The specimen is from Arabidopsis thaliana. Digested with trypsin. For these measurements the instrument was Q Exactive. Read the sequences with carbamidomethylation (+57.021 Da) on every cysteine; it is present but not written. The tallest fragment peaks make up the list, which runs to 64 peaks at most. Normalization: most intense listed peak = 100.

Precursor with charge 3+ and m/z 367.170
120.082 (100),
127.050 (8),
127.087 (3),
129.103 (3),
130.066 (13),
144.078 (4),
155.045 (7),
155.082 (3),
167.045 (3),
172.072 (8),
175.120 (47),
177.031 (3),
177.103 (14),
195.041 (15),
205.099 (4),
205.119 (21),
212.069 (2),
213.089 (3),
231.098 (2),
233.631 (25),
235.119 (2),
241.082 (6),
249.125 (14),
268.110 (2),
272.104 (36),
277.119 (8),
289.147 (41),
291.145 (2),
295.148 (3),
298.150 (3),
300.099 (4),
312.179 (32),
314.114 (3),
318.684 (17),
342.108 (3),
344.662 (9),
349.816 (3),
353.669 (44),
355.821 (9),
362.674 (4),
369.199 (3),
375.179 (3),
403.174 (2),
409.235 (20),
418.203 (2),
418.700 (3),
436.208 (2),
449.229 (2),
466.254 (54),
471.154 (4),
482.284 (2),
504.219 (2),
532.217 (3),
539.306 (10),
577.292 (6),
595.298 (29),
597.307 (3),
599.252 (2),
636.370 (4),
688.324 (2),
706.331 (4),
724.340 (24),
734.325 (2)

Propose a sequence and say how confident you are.
NGGFEEGPHR, probability 0.99

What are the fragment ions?
175.120 y1 | 312.179 y2 | 409.235 y3 | 205.119 y3++ | 466.254 y4 | 233.631 y4++ | 595.298 y5 | 298.150 y5++ | 724.340 y6 | 362.674 y6++ | 436.208 y7++ | 172.072 b2 | 449.229 y4-NH3 | 577.292 y5-H2O | 289.147 y5-H2O++ | 706.331 y6-H2O | 353.669 y6-H2O++ | 155.045 b2-NH3 | 212.069 b3-NH3 | 144.078 a2 | 127.087 GP-CO internal | 155.082 GP internal | 177.103 GF-CO internal | 205.099 GF internal | 235.119 PH internal | 249.125 FE-CO internal | 277.119 FE internal | 120.082 immonium F

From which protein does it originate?
F17A17.37 protein (ATHA2-1, Q9SFB1), residues 198 to 207.

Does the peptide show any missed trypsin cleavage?
None.

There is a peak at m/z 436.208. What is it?
Assignment for m/z 436.208: y7++, i.e. the last 7 residues (FEEGPHR), charge 2+.